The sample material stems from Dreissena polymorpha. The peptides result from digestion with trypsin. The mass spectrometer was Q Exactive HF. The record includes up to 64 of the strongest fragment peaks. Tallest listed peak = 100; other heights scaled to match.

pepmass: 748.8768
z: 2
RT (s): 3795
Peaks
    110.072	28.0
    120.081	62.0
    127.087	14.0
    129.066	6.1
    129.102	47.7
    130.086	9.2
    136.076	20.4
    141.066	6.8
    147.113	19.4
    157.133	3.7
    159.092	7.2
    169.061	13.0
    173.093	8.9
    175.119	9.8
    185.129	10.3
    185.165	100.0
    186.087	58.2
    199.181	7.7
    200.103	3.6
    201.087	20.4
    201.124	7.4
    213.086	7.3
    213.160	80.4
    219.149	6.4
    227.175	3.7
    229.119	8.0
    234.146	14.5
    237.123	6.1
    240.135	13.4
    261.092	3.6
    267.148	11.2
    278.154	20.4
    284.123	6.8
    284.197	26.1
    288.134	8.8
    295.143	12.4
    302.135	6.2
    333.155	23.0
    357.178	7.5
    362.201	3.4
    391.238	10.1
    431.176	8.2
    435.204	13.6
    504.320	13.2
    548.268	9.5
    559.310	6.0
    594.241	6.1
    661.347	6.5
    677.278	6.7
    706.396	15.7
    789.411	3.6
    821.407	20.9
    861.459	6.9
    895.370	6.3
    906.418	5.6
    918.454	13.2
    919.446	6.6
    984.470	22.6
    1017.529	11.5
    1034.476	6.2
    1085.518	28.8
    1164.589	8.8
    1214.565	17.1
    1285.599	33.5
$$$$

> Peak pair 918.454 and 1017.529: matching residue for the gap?
Here the gap is 99.075, a match for valine (V) with its residue mass of 99.068.

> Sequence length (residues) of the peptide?
It has 13 residues.

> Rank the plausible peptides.
ANFFVEQIDAQKS
Confidence: 0.90

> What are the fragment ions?
y(2) = 234.146, y(3) = 362.201, y(5) = 548.268, y(6) = 661.347, y(7) = 789.411, y(8) = 918.454, y(9) = 1017.529, y(10) = 1164.589, b(2) = 186.087, b(3) = 333.155, b(2)-17 = 169.061, VEQ internal = 357.178, immonium F = 120.081
Further peaks fit a co-eluting peptide: VLAETYDSDLIMK/2 at m/z 749.38, with y(1) = 147.113, b(2) = 213.160, y(2) = 278.154, b(3) = 284.197, y(3) = 391.238, y(4) = 504.320, y(7) = 821.407, y(8) = 984.470, y(9) = 1085.518, y(10) = 1214.565, y(11) = 1285.599